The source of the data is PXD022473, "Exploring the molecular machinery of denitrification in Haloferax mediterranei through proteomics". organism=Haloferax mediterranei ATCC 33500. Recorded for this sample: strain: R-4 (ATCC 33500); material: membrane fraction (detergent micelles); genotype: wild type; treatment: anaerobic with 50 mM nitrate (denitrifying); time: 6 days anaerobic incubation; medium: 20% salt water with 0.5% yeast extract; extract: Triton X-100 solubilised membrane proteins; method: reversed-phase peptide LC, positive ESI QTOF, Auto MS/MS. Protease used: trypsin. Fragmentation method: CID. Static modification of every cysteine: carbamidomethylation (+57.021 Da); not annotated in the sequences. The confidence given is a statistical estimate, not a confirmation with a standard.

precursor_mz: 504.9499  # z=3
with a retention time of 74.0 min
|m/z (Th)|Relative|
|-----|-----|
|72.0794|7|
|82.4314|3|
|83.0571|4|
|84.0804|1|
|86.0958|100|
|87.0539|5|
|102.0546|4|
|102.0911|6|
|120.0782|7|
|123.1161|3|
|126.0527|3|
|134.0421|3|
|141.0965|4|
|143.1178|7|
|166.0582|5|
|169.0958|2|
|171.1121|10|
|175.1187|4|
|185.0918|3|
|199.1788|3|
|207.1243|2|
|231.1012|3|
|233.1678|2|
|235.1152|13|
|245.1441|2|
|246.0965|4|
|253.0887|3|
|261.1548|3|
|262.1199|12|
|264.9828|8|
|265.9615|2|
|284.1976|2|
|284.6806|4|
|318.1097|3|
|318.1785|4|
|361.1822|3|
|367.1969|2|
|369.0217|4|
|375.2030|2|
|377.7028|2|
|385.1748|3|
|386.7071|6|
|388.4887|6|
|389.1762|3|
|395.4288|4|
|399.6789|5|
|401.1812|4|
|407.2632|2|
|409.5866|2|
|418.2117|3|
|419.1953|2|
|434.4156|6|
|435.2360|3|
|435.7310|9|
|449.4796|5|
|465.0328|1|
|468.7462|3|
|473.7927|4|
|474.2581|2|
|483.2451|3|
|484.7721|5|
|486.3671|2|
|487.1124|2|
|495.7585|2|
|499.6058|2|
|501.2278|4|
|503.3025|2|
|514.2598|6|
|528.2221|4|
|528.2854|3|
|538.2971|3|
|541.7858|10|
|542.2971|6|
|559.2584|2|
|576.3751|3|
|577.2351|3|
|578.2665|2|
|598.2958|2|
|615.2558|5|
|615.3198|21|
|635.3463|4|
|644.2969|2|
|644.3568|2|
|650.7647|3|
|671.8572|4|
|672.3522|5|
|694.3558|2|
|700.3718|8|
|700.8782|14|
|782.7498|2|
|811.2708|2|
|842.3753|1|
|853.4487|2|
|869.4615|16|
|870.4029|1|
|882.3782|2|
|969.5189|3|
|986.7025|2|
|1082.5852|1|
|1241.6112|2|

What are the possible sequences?
1) LGIFNVPHPTVYR (almost certain)

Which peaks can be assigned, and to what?
175.1187 y1
538.2971 y4
635.3463 y5
318.1785 y5 2+
386.7071 y6 2+
869.4615 y7
435.2360 y7 2+
484.7721 y8 2+
1082.5852 y9
541.7858 y9 2+
615.3198 y10 2+
671.8572 y11 2+
700.3718 y12 2+
171.1121 b2
284.1976 b3
377.7028 y6-H2O 2+
528.2854 b5-NH3
143.1178 a2
262.1199 int(FN)
375.2030 int(IFN)
72.0794 imm V
86.0958 imm L/I
87.0539 imm N
120.0782 imm F
700.8782 y12 2+ isotope

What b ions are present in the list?
b2 and b3.

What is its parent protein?
Epoxide hydrolase-related protein (C439_00590, M0J8E5), residues 126 to 138; number of other genes with the same peptide: 1.

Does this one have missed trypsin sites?
No site was missed.